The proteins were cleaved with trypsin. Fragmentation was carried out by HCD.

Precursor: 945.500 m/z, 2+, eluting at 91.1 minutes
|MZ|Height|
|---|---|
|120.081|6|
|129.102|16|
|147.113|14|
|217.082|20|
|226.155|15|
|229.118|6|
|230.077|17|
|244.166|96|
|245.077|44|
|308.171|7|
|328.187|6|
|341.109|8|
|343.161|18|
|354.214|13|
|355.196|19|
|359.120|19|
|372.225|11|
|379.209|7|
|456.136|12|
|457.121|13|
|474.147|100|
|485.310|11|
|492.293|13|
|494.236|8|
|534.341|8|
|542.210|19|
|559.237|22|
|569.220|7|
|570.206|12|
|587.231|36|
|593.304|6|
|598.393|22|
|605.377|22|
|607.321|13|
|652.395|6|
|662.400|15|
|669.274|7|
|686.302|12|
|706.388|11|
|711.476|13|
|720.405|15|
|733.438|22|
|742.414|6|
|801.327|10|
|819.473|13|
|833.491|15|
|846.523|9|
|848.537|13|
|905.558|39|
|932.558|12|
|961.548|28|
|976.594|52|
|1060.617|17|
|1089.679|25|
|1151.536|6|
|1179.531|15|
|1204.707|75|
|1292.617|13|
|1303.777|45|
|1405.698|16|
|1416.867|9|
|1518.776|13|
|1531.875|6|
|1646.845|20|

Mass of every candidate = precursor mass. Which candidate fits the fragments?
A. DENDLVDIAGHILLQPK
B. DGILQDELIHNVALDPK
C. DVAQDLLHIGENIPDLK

Result: A, DENDLVDIAGHILLQPK.

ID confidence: almost certain, 99%
Annotation: y1 (147.113), y2 (244.166), y3 (372.225), y4 (485.310), y5 (598.393), y6 (711.476), y7 (848.537), y8 (905.558), y9 (976.594), y10 (1089.679), y11 (1204.707), y12 (1303.777), y12++ (652.395), y13 (1416.867), y14 (1531.875), b2 (245.077), b3 (359.120), b4 (474.147), b5 (587.231), b6 (686.302), b7 (801.327), b11 (1179.531), b12 (1292.617), b13 (1405.698), b14 (1518.776), b15 (1646.845), y1-H2O (129.102), y2-H2O (226.155), y3-H2O (354.214), y3-NH3 (355.196), b3-H2O (341.109), b4-H2O (456.136), b4-NH3 (457.121), b5-H2O (569.220), b5-NH3 (570.206), b6-NH3 (669.274), a2 (217.082), a5 (559.237), a11 (1151.536), internal DL (229.118), internal ND (230.077), internal GHI (308.171), internal DLV (328.187), internal NDL (343.161), internal IAGH (379.209)